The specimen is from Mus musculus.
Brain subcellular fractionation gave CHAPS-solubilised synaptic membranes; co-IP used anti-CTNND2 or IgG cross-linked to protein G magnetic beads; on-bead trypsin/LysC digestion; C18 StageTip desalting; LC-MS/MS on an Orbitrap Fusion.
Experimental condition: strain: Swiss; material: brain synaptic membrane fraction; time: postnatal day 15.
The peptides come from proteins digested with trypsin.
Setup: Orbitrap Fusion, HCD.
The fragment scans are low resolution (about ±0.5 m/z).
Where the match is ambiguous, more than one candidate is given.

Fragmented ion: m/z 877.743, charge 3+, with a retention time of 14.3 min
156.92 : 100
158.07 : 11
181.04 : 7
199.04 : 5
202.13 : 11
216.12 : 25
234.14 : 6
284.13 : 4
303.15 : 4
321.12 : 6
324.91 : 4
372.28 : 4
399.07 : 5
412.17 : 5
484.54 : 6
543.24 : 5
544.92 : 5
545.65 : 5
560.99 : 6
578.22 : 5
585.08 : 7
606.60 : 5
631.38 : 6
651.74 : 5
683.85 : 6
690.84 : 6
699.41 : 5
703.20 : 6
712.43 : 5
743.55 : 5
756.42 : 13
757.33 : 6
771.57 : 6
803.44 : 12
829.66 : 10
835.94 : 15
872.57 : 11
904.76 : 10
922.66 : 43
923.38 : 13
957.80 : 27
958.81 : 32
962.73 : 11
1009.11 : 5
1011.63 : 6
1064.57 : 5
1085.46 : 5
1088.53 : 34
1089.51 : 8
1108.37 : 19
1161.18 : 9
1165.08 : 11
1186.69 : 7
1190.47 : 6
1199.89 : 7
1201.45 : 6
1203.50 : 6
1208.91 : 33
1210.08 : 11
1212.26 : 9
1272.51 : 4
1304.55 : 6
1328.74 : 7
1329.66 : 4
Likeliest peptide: SQSNSNVAPGEKQTDPSTPQQESSK (prob. 99%)
PTMs: none; Formula: C105H171N33O46; Theoretical neutral mass: 2630.2056 Da; Matched intensity: 38%; Backbone bonds with an ion: 13 of 24; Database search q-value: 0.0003; Protein: Isoform 2 of Cyclin-dependent kinase 13 (Cdk13, Q69ZA1-2); Residues: 1070-1094; Order taken from the database: S1-Q2, N6-V7, P9-Q13, P16-T18, P19-Q20, Q21-E22, S24-K25
Annotated peaks: 234.14 y2 | 321.12 y3 | 578.22 y5 | 803.44 y7 | 1088.53 y10 | 544.92 y10^2 | 1203.50 y11 | 1304.55 y12 | 922.66 y17^2 | 957.80 y18^2 | 1064.57 y20^2 | 1108.37 y21^2 | 1165.08 y22^2 | 1208.91 y23^2 | 216.12 b2 | 303.15 b3 | 199.04 b2-NH3 | 699.41 b7-H2O | 1089.51 y10 isotope